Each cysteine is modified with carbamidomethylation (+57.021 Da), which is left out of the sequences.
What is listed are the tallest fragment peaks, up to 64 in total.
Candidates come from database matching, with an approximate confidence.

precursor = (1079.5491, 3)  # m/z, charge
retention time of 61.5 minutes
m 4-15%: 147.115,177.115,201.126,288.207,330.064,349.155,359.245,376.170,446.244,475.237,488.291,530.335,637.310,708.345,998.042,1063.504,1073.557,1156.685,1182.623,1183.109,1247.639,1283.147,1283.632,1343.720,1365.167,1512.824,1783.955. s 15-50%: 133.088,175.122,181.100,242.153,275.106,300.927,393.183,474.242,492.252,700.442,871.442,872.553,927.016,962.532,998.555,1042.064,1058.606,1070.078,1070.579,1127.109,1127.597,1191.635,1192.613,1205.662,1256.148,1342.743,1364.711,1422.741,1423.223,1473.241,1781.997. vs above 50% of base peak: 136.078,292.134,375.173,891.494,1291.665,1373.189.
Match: YQTVYAEENGSAAAPTAGLHFTNELLEAIR
Match probability: 0.99
Theoretical neutral mass: 3235.5786 Da
Error: +14.5 ppm
Matched intensity: 72%
Backbone bonds with an ion: 20 of 29
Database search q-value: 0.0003
From protein: S-adenosylmethionine:tRNA ribosyltransferase-isomerase (queA, A0A1D2KIQ1)
Position in protein: 164-193
Organism: Brochothrix thermosphacta
Neutral mass: 3235.625 Da
Order not shown by the fragments: Y1-Q2, G10-S11, P15-A17, G18-L19, T22-L26
Peaks accounted for: imm. Y 136.078 | y1+ 175.122 | int. TV 201.126 | int. AGL 242.153 | b2-NH3+ 275.106 | y2+ 288.207 | b2+ 292.134 | y3+ 359.245 | b3-H2O+ 375.173 | b3+ 393.183 | b4-H2O+ 474.242 | y4+ 488.291 | b4+ 492.252 | b5-H2O+ 637.310 | b6-H2O+ 708.345 | y16++ 891.494 | y17++ 927.016 | y18++ 962.532 | y19++ 998.042 | y9+ 1058.606 | y21++ 1070.078 | y21++ 13C 1070.579 | y22++ 1127.109 | y23-H2O++ 1182.623 | y23-NH3++ 1183.109 | y23++ 1191.635 | y10+ 1205.662 | y24-NH3++ 1247.639 | y24++ 1256.148 | y25-NH3++ 1283.147 | y25++ 1291.665 | y11+ 1342.743 | y26++ 1373.189 | y27++ 1422.741 | y13+ 1512.824 | y16+ 1781.997

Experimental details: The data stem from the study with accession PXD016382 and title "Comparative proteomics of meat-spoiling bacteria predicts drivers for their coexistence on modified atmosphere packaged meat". The peptides come from proteins digested with trypsin. Setup: Q Exactive HF-X, HCD.